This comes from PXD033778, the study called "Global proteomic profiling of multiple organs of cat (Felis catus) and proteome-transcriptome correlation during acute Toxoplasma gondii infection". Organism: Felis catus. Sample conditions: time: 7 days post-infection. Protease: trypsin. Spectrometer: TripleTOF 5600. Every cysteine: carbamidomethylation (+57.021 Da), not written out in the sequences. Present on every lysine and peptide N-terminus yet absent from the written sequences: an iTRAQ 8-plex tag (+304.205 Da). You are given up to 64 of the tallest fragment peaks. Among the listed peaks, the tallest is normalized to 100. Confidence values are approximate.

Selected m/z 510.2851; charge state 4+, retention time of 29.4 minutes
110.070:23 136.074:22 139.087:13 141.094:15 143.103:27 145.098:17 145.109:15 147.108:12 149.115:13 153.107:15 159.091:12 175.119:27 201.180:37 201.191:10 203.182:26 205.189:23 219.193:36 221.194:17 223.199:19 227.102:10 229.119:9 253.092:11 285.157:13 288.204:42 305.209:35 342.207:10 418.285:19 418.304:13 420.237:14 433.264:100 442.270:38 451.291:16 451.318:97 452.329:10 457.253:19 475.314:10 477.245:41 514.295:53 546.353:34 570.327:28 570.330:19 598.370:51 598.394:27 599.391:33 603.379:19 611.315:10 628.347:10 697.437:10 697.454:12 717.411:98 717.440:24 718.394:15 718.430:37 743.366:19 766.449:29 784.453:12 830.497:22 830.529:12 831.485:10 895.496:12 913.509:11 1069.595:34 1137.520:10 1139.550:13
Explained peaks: 175.119 y1 +R, 288.204 y2 +L, 514.295 y4 +PE, 628.347 y5 +N, 743.366 y6 +D, 442.270 b1 +H, 570.330 b2 +Q, 342.207 b3²⁺ +L, 784.453 b4 +T, 913.509 b5 +E, 457.253 b5²⁺, 1069.595 b7 +VG, 611.315 y5-NH3, 766.449 b4-H2O, 895.496 b5-H2O, 110.070 immonium H, 305.209 tag ion
Ranked matches:
* HQLTEVGLLDNPELR: secure
Elemental formula: C82[13C]7H148N25[15N]O28
Explained intensity: 26%
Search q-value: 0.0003
Protein's organism: Felis catus
Order not shown by the fragments: V6-G7, P12-E13